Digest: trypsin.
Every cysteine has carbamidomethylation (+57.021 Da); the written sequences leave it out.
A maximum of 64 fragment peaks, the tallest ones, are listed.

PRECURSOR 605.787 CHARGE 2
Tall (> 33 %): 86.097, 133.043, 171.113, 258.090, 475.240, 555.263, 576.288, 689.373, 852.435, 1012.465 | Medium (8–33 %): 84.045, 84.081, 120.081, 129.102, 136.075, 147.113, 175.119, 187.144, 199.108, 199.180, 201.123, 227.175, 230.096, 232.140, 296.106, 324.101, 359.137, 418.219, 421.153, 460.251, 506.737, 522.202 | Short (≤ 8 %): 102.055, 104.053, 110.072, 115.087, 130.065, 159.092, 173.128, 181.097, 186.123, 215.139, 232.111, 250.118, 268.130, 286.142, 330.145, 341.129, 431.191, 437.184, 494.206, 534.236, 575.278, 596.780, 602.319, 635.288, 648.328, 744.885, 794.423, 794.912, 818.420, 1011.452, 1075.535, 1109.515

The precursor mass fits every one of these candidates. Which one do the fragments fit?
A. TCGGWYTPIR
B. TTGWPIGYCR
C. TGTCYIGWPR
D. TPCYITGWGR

D, namely TPCYITGWGR. Compare the matched b and y ions: 5 for A, 3 for B, 3 for C and 15 for D.

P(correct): 0.99
Annotated peaks:
imm. L/I: 86.097
imm. C(cam): 133.043
imm. Y: 136.075
imm. W: 159.092
a2: 171.113
y1: 175.119
b2-H2O: 181.097
int IT-CO: 187.144
b2: 199.108
int IT: 215.139
int PC-CO: 230.096
y2: 232.140
int PC: 258.090
int CY-CO: 296.106
int CY: 324.101
b3-H2O: 341.129
b3: 359.137
y3: 418.219
int PCY: 421.153
int CYI: 437.184
y4: 475.240
a4: 494.206
y8++: 506.737
b4: 522.202
int PCYI: 534.236
y9++: 555.263
y5: 576.288
prec-H2O++: 596.780
b5: 635.288
y6: 689.373
y7: 852.435
y8: 1012.465
y9: 1109.515